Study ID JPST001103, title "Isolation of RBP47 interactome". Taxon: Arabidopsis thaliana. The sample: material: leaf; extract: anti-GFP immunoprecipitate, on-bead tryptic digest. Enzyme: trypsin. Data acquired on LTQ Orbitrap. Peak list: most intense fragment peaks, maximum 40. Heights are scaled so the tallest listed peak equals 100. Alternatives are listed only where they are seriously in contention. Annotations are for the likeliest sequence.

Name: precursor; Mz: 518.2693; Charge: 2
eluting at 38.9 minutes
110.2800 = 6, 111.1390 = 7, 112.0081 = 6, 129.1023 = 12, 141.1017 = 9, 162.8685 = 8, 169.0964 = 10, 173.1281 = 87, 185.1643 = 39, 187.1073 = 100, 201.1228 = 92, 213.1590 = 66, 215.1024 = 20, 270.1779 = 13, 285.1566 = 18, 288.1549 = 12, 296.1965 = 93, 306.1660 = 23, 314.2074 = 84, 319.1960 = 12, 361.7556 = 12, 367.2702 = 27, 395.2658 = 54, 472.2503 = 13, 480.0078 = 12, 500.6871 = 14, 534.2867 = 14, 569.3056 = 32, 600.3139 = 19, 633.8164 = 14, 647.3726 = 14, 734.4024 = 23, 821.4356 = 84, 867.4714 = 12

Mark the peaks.
y3 at 319.1960, y5 at 534.2867, y6 at 647.3726, y7 at 734.4024, y8 at 821.4356, b2 at 215.1024, y1-H2O at 129.1023, a2 at 187.1073, internal SSL at 288.1549

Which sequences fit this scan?
DVSSLSQATK
Confidence in the match: 0.99
Next best: none

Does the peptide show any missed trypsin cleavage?
None were missed.

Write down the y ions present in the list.
y3, y5, y6, y7 and y8.

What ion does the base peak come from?
At m/z 187.1073: a2, corresponding to the first 2 residues (DV), charge 1+, minus CO.

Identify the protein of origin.
(thale cress) hypothetical protein (AT9943_LOCUS21765, A0A7G2FJE9), residues 827 to 836 (shared; other genes: 3).